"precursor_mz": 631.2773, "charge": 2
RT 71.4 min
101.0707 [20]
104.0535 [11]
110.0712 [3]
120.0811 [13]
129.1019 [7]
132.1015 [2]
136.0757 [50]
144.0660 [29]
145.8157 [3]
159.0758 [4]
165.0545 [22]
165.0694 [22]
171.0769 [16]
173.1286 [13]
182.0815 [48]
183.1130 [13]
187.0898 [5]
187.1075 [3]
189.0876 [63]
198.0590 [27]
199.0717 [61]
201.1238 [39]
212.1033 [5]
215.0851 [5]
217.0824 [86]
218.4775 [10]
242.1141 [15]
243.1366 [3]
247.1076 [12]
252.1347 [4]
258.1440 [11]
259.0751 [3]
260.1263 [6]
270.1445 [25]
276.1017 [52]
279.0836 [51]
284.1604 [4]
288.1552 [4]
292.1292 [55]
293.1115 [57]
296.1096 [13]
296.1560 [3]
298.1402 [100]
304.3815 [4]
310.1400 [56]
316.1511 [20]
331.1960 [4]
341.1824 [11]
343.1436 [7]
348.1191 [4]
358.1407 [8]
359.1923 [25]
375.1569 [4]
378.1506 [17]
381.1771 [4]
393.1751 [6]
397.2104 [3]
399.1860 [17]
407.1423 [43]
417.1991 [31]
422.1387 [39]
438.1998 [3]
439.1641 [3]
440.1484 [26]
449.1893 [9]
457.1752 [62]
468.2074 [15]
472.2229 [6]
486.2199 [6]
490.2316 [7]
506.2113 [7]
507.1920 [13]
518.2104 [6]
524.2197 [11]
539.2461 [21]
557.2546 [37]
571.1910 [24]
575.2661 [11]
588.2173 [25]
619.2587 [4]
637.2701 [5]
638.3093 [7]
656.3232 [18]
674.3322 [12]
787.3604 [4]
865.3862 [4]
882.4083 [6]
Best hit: DTVTSAVMM[+15.9949]QY
Conf.: 0.99
Alternatives: none found
Modifications: oxidation on M9; Chemical formula: C52H84N12O20S2; Precursor error: +2.7 ppm; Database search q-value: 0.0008; Protein match: E3 ubiquitin-protein ligase MYLIP (MYLIP, Q8WY64); Position in protein: 278-288; Observed mass: 1260.540 Da; Stretches of unproven order: D1-T2, S5-A6
Fragment assignments: 101.0707 imm(Q) | 104.0535 imm(M) | 136.0757 imm(Y) | 159.0758 int(SA) | 173.1286 int(TV-CO) | 182.0815 y1+ | 183.1130 int(TV-H2O) | 189.0876 a2+ | 199.0717 b2-H2O+ | 201.1238 int(TV) | 217.0824 b2+ | 242.1141 int(TSA-H2O) | 258.1440 int(SAV) | 260.1263 int(TSA) | 276.1017 int(M[+15.9949]Q) | 279.0836 int(MM[+15.9949]) | 288.1552 a3+ | 292.1292 y2-H2O+ | 293.1115 y2-NH3+ | 298.1402 b3-H2O+ | 310.1400 y2+ | 316.1511 b3+ | 359.1923 int(VTSA) | 378.1506 int(VMM[+15.9949]) | 393.1751 y3-CH4SO+ | 399.1860 b4-H2O+ | 407.1423 int(MM[+15.9949]Q) | 417.1991 b4+ | 439.1641 y3-H2O+ | 440.1484 y3-NH3+ | 449.1893 int(AVMM[+15.9949]) | 457.1752 y3+ | 486.2199 b5-H2O+ | 506.2113 int(VMM[+15.9949]Q) | 524.2197 y4-CH4SO+ | 557.2546 b6-H2O+ | 571.1910 y4-NH3+ | 575.2661 b6+ | 588.2173 y4+ | 656.3232 b7-H2O+ | 674.3322 b7+ | 787.3604 b8-H2O+ | 882.4083 y8-CH4SO+

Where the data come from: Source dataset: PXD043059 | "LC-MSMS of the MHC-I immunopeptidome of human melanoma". Organism(s): Homo sapiens. The sample: extract: MHC class I immunoprecipitated peptides. The workflow contained no protease digestion step. Spectra from orbitrap.